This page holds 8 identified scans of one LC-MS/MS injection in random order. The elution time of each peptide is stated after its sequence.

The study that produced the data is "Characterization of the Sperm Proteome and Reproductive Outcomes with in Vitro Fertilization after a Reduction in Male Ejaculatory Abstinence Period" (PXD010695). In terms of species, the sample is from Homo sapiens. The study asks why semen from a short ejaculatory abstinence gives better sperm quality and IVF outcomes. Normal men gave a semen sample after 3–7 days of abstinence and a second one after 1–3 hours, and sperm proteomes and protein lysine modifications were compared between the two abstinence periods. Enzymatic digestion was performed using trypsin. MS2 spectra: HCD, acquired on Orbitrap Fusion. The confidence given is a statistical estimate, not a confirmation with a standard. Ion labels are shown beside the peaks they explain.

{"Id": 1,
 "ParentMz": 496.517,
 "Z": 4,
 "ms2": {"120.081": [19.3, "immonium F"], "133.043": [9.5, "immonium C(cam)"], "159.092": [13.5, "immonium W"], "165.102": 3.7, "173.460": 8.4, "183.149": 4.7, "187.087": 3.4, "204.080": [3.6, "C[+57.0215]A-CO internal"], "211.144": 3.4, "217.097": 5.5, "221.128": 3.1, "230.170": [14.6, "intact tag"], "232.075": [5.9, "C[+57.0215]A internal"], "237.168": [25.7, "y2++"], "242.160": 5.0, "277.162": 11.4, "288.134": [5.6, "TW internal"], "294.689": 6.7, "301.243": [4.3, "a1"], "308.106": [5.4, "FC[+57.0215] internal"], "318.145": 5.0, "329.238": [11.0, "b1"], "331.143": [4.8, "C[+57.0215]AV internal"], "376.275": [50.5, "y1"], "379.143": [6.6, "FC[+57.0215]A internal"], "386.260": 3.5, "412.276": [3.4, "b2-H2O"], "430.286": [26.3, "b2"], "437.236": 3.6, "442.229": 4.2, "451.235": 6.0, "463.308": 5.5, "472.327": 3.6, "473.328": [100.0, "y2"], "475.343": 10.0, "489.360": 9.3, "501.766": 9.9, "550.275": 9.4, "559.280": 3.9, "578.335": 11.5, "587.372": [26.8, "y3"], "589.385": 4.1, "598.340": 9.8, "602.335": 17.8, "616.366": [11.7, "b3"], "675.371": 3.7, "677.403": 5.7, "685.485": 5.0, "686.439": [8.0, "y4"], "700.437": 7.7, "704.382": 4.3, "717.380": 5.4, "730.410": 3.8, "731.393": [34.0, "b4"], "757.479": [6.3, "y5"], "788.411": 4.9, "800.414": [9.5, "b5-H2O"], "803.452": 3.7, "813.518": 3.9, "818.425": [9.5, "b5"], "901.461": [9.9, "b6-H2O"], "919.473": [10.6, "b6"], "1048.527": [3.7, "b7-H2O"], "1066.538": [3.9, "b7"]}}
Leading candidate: [+229.1629]-VTWDSTFC[+57.0215]AVNPK[+229.1629]
Confidence: secure
Recorded at 28.9 min

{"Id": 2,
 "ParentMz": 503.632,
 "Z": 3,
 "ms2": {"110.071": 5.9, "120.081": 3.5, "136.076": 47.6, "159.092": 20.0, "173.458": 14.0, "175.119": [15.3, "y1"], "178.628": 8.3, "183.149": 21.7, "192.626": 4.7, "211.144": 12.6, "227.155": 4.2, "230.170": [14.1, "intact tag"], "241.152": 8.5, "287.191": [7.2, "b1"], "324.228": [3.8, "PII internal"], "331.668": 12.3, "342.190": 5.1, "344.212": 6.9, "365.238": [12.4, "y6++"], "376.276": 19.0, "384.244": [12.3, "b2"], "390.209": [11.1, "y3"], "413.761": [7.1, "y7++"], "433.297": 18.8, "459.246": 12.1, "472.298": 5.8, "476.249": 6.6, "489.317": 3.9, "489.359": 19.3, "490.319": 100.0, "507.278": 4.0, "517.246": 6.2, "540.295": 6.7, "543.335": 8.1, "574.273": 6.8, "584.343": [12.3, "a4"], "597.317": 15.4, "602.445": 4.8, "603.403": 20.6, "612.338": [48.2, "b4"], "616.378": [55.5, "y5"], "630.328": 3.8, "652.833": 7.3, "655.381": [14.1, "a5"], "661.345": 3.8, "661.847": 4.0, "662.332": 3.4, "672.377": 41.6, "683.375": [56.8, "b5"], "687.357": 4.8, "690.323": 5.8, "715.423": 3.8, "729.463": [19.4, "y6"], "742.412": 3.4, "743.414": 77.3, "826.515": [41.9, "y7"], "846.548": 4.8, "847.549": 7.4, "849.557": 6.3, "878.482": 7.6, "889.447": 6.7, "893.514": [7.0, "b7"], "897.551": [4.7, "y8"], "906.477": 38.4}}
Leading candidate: [+229.1629]-GPPMAPIIISQR
Confidence: secure
Recorded at 25.7 min

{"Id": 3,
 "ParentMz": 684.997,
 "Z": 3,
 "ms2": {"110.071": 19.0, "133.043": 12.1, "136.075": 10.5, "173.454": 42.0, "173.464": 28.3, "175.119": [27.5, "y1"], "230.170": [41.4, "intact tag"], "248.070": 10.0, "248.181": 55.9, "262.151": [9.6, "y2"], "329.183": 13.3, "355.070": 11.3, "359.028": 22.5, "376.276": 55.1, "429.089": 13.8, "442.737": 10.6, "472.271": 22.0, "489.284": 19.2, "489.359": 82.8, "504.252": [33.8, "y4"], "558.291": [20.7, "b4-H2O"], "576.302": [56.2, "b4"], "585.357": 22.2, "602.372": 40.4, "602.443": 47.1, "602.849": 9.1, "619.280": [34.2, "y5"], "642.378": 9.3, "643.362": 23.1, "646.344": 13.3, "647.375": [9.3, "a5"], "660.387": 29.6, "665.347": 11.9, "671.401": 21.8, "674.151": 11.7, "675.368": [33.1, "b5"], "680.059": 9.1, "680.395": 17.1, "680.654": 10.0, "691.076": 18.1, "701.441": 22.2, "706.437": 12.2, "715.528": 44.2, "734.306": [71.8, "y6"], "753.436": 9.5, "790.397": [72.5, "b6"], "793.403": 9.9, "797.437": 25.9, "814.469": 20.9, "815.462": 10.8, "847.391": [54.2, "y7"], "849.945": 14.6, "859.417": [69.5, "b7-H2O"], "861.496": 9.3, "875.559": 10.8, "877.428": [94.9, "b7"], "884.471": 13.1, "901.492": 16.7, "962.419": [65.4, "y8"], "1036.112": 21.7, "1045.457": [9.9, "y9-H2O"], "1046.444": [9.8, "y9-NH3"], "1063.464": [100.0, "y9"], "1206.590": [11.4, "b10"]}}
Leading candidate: [+229.1629]-GAMSVDSITDLDDNQSR
Confidence: secure
Recorded at 24.9 min

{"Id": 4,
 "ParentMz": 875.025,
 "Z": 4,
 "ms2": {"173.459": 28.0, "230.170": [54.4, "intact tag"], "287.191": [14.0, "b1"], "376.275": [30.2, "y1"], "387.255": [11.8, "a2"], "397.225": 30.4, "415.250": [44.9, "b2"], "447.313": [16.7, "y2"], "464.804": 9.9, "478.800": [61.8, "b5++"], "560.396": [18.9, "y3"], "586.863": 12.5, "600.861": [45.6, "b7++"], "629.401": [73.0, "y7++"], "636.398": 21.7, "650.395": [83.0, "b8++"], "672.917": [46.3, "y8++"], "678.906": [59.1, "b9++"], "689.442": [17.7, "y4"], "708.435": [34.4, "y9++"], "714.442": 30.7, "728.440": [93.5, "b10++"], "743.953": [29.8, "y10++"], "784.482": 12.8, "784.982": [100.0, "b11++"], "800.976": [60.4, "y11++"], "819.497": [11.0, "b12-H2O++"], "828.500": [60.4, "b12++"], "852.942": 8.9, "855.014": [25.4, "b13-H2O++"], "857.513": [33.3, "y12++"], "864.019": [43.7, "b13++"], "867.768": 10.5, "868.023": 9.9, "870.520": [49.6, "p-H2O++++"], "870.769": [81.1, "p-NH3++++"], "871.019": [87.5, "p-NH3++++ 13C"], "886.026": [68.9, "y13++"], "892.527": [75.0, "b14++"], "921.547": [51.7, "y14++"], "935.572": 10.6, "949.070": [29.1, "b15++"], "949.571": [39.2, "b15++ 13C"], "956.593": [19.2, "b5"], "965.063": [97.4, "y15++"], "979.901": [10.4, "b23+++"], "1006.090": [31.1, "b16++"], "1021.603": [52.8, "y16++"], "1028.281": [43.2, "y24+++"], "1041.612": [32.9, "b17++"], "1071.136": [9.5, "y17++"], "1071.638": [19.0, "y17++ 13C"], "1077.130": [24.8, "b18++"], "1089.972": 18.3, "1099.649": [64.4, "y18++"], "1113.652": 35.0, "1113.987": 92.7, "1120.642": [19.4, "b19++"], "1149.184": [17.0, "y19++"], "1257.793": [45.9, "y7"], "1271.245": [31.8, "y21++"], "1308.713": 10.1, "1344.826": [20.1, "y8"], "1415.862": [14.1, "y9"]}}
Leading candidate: [+229.1629]-GQPSK[+229.1629]PFVGVLSAGINAASPNK[+229.1629]ELAK[+229.1629]
Confidence: secure
Recorded at 28.4 min

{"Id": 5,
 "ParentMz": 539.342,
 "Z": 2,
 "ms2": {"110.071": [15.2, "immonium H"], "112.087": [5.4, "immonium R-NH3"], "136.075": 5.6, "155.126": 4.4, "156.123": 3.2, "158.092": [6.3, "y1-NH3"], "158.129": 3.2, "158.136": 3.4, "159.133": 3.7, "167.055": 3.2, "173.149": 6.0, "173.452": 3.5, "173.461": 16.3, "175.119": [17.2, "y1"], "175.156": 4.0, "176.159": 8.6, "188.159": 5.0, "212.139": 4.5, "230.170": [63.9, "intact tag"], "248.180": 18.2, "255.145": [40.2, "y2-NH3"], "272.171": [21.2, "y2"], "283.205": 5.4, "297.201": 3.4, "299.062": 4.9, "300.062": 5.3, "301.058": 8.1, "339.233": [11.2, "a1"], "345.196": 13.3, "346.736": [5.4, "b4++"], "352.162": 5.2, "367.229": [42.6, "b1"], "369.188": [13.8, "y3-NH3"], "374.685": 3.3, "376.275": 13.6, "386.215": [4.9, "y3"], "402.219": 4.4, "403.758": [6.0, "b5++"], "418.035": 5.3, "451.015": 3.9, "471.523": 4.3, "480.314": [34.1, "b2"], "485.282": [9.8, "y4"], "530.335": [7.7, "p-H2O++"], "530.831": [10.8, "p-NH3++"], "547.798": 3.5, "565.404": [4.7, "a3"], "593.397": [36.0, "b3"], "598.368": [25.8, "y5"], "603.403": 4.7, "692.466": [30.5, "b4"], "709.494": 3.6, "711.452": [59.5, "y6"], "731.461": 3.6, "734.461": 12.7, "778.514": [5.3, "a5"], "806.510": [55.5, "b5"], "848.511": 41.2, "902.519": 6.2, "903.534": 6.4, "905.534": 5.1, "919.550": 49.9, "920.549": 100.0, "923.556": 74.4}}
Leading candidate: [+229.1629]-HLLVNPR
Confidence: secure
Recorded at 15.0 min

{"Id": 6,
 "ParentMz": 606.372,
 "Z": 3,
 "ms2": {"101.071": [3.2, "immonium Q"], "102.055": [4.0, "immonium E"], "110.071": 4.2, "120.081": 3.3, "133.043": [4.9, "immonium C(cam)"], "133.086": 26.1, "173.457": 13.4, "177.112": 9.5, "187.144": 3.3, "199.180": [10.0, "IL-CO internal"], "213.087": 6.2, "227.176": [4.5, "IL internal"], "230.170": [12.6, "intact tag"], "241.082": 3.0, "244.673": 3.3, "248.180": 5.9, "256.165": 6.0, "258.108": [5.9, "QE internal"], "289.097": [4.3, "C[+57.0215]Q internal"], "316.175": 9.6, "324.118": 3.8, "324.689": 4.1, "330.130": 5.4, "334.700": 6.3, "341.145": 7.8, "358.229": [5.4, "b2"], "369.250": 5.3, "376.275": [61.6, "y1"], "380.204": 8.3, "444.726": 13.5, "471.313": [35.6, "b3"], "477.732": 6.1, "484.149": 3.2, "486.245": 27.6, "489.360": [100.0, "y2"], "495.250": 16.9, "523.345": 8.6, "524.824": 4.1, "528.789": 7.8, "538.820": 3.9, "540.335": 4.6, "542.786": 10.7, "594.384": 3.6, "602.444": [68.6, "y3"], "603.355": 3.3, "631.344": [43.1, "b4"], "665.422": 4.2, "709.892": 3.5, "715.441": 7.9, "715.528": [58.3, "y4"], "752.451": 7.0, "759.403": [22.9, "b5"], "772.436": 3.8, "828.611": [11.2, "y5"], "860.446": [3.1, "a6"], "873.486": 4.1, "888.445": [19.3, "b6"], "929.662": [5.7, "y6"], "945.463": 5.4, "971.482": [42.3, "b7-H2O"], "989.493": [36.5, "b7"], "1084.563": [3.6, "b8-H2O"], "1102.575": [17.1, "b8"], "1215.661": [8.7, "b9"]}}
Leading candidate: [+229.1629]-GALC[+57.0215]QETILIIK[+229.1629]
Confidence: secure
Recorded at 30.8 min

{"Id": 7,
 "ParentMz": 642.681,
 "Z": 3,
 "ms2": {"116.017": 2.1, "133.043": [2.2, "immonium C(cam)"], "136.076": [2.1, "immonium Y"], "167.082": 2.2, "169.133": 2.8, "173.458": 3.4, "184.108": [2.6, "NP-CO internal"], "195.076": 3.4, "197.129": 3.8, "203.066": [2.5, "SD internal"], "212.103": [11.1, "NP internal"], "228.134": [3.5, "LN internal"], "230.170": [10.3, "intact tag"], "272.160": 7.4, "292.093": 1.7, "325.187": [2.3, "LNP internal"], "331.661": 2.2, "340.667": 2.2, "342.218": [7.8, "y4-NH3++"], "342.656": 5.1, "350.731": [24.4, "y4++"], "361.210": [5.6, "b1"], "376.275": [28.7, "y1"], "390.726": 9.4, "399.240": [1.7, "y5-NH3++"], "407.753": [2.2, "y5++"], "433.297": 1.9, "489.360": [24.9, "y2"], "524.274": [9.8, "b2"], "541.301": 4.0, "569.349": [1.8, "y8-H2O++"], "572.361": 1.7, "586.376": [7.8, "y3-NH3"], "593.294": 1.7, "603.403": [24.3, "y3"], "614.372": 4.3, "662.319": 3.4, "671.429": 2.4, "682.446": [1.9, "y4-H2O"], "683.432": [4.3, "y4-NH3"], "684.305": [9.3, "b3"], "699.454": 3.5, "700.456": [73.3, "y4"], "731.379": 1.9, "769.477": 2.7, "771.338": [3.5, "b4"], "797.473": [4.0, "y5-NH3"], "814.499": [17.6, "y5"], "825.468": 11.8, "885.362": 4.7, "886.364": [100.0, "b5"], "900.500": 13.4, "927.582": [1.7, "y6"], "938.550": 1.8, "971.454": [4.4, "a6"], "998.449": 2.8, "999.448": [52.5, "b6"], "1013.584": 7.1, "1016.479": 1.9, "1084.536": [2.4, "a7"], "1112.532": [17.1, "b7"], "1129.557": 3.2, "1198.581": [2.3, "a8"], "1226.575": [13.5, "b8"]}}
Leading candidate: [+229.1629]-MYC[+57.0215]SDLLNPNLK[+229.1629]
Confidence: secure
Recorded at 28.3 min

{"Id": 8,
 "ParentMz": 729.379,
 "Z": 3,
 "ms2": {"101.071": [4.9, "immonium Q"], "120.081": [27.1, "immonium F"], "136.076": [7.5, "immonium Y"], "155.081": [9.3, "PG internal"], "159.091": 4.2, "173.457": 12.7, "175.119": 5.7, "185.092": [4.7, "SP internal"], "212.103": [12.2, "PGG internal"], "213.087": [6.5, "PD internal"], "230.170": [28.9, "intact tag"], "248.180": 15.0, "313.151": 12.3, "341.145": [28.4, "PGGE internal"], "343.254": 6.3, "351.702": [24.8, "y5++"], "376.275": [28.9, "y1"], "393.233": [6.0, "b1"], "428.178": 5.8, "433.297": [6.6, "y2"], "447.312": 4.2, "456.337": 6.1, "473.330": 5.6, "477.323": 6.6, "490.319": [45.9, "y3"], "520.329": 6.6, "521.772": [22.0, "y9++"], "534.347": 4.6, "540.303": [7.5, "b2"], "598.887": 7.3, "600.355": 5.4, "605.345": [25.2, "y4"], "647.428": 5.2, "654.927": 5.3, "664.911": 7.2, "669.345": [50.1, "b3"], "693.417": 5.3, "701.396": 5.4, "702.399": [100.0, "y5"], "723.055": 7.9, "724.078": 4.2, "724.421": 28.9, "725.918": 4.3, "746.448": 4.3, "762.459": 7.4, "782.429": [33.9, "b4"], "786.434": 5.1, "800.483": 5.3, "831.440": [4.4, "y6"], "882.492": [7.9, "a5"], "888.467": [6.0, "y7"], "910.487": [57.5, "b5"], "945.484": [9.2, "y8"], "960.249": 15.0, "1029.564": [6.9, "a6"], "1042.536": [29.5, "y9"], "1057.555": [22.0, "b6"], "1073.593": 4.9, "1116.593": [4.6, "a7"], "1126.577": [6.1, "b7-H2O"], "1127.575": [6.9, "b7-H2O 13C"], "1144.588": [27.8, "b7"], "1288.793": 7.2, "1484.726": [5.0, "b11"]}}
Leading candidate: [+229.1629]-YFEIQFSPGGEPDGGK[+229.1629]
Confidence: secure
Recorded at 30.9 min